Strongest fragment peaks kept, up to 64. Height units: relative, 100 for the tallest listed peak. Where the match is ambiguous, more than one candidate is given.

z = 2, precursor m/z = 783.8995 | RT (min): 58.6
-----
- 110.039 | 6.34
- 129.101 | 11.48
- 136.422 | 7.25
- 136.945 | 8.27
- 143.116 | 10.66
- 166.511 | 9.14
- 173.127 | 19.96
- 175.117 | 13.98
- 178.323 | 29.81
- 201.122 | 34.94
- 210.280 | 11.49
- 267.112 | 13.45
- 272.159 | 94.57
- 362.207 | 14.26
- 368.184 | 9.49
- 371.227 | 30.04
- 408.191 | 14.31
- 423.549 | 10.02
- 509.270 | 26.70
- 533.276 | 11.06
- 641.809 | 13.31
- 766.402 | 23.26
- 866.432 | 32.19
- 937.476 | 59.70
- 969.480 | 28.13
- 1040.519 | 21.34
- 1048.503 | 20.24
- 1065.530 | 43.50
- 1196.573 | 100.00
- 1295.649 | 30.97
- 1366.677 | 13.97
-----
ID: SLAVMQANGSVFTNK (prob. 0.99)
Modified residues: none
Mass error: -1.7 ppm
Cleavages seen: 8 of 14
Cleavage: one end was not made by the enzyme
Peak annotations: 129.101 (y1-H2O); 173.127 (a2); 201.122 (b2); 272.159 (b3); 362.207 (y3); 368.184 (y7-NH3^2); 371.227 (b4); 509.270 (y4); 533.276 (y10^2); 866.432 (y8); 937.476 (y9); 1040.519 (b11-H2O); 1048.503 (y10-NH3); 1065.530 (y10); 1196.573 (y11); 1295.649 (y12); 1366.677 (y13)

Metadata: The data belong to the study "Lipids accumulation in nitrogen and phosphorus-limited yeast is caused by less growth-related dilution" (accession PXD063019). Species listed for the study: Yarrowia lipolytica and Rhodotorula toruloides. Proteins were cut into peptides with trypsin. Fragment ions were generated by HCD.